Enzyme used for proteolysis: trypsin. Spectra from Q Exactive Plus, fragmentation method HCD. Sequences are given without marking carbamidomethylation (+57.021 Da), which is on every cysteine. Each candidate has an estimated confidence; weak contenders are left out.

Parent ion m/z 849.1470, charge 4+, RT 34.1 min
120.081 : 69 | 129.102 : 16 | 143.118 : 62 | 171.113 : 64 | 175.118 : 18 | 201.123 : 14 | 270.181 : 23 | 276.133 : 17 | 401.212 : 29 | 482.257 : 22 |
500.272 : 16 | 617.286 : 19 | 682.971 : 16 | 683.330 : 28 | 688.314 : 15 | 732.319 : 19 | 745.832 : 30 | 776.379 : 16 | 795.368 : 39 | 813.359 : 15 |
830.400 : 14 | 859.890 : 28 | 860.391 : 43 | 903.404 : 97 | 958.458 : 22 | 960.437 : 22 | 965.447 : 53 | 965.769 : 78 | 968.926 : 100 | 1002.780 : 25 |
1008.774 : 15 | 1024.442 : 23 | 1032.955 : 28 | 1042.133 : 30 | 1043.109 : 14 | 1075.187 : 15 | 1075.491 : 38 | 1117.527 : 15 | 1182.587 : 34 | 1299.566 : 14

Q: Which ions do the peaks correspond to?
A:
  175.118 y1
  401.212 y3
  617.286 y5
  732.319 y6
  1117.527 y10
  688.314 y12++
  745.832 y13++
  795.368 y14++
  859.890 y15++
  903.404 y16++
  968.926 y17++
  1032.955 y18++
  1299.566 y23++
  965.447 y26+++
  1042.133 y28+++
  171.113 b2
  270.181 b3
  500.272 b5
  1182.587 b12
  1024.442 y18-NH3++
  482.257 b5-H2O
  143.118 a2
  201.123 VT internal
  276.133 FQ internal
  120.081 Imm-F
  860.391 y15++ isotope

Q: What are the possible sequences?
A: AVVTEPAKGEEAFQMSEVDEESGLKDSEPER, 0.99

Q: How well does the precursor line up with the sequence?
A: The m/z calculates to 849.1464, so the error is +0.7 ppm.

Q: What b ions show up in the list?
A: b2, b3, b5 and b12.

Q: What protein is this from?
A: Zinc finger protein 638 (ZNF638, Q14966), residues 1867 to 1897.

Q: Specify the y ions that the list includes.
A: y1, y3, y5, y6, y10, y12, y13, y14, y15, y16, y17, y18, y23, y26 and y28.